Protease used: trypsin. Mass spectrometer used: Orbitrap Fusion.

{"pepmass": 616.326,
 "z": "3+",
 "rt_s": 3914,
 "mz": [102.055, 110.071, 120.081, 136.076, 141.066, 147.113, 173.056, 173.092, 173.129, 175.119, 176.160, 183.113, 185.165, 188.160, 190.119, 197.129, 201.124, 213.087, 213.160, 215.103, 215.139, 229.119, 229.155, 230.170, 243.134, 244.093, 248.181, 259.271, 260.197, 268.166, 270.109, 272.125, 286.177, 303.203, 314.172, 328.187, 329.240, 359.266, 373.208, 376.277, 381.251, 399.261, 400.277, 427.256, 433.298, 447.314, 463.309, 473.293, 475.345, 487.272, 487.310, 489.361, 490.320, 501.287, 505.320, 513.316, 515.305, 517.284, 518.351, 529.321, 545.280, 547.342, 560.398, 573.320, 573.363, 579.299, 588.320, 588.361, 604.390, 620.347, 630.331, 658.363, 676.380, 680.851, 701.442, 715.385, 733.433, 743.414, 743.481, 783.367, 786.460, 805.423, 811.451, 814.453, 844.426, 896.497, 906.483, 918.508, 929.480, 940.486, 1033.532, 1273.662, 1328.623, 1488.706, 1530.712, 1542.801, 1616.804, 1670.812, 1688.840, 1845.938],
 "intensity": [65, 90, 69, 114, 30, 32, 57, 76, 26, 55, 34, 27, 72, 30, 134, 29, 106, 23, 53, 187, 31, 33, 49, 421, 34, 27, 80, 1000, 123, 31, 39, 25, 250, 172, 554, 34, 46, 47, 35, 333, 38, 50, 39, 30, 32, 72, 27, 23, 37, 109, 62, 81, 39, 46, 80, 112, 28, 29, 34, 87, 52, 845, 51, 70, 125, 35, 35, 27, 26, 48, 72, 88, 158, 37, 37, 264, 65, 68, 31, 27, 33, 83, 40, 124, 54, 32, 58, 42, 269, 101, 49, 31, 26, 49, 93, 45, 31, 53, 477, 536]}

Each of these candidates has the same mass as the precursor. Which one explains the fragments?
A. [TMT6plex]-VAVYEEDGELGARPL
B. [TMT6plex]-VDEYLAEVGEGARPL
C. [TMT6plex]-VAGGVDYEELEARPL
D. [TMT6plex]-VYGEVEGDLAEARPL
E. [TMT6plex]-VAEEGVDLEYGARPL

E, sequence [TMT6plex]-VAEEGVDLEYGARPL. How many b and y ions does each candidate match? 4 for A, 3 for B, 3 for C, 3 for D and 13 for E.

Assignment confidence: secure
Assignments: E immonium (102.055); Y immonium (136.076); y2 (229.155); cleaved tag (230.170); b1 (329.240); b2 (400.277); y5 (513.316); b3 (529.321); b4 (658.363); y6 (676.380); b5 (715.385); a6 (786.460); y7 (805.423); b6 (814.453); y8 (918.508); b7 (929.480); y9 (1033.532)